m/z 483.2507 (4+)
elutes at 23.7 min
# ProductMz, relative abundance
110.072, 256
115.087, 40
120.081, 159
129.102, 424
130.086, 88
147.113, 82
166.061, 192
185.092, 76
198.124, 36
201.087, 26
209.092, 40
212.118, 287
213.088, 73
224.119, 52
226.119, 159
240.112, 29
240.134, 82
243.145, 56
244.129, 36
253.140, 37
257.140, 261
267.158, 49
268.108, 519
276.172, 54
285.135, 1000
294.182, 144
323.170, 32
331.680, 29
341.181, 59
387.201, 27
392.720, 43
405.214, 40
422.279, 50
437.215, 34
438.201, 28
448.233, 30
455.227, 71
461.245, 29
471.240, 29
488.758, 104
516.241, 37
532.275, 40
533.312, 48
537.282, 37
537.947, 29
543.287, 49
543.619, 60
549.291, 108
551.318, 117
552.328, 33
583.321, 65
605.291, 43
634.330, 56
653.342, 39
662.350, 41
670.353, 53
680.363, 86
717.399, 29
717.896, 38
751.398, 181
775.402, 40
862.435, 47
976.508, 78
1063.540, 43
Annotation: 285.135 (b2) | 129.102 (y1-18) | 257.140 (a2) | 110.072 (imm H) | 751.398 (y6) | 226.119 (internal-PQ) | 120.081 (imm F) | 294.182 (y2) | 551.318 (y4) | 549.291 (y14^3) | 488.758 (y8^2) | 130.086 (y1-17) | 680.363 (y5) | 147.113 (y1) | 976.508 (y8) | 185.092 (internal-SP) | 213.088 (internal-PD) | 455.227 (internal-PDKN) | 583.321 (internal-PDKNK) | 341.181 (internal-PDK) | 243.145 (internal-KN) | 276.172 (y2-18) | 670.353 (internal-PDKNKS) | 422.279 (y3) | 267.158 (y4-18^2) | 533.312 (y4-18) | 862.435 (y7-17) | 1063.540 (y9) | 662.350 (y5-18) | 405.214 (internal-EKF) | 532.275 (y9^2) | 653.342 (y11^2) | 717.896 (y12^2 isotope) | 244.129 (internal-DK) | 198.124 (internal-PQ-28) | 331.680 (y5-18^2) | 717.399 (y12^2) | 387.201 (internal-EKF-18) | 201.087 (internal-AE)
Peptide call: FHPDKNKSPQAEEKFK - near certain, 99%
Formula: C87H132N24O26
Theoretical neutral mass: 1928.9745 Da
From protein: DnaJ homolog subfamily B member 4 (DNAJB4, Q9UDY4)
Taxon: Homo sapiens
Order not fixed by the main ion series: F1-H2, P3-D4, N6-K7, P9-Q10

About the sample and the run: This one is from Homo sapiens. Cleavage enzyme: trypsin. Fragmentation = HCD.